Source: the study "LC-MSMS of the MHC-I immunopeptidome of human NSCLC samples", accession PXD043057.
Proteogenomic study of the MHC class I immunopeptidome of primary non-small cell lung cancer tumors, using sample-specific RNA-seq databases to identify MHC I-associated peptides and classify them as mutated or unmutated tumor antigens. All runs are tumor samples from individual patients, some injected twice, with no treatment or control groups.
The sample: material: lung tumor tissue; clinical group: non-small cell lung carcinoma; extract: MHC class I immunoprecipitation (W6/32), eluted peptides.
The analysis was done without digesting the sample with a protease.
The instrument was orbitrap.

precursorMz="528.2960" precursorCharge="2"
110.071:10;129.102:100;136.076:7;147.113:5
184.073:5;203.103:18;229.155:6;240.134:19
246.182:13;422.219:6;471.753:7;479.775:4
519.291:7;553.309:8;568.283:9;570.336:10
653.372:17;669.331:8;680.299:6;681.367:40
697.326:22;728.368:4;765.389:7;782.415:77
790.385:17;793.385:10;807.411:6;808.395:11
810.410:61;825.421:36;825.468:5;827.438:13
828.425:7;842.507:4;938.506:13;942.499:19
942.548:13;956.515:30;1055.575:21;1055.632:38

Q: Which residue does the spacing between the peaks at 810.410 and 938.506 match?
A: Here the gap is 128.096, a match for lysine (K) with its residue mass of 128.095.

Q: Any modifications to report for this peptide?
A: No.

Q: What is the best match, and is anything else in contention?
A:
#1 LPREGQEKV (0.99)

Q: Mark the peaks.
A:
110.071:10 ?;129.102:100 ?;136.076:7 ?;147.113:5 ?
184.073:5 ?;203.103:18 ?;229.155:6 y2-NH3;240.134:19 b4-NH3^2
246.182:13 y2;422.219:6 ?;471.753:7 y8^2;479.775:4 ?
519.291:7 prec-H2O^2;553.309:8 b5;568.283:9 internal-PREGQ;570.336:10 ?
653.372:17 a6;669.331:8 ?;680.299:6 ?;681.367:40 b6
697.326:22 internal-PREGQE;728.368:4 ?;765.389:7 ?;782.415:77 a7
790.385:17 ?;793.385:10 b7-NH3;807.411:6 ?;808.395:11 ?
810.410:61 b7;825.421:36 ?;825.468:5 ?;827.438:13 y7-H2O
828.425:7 y7-NH3;842.507:4 ?;938.506:13 b8;942.499:19 y8
942.548:13 ?;956.515:30 ?;1055.575:21 ?;1055.632:38 ?

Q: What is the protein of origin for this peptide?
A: Regulator of microtubule dynamics protein 3 (RMDN3, Q96TC7), residues 82 to 90.

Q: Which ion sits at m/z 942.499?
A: m/z 942.499 is identified as y8, representing the last 8 residues (PREGQEKV), charge 1+.

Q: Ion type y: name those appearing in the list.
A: y2 and y8.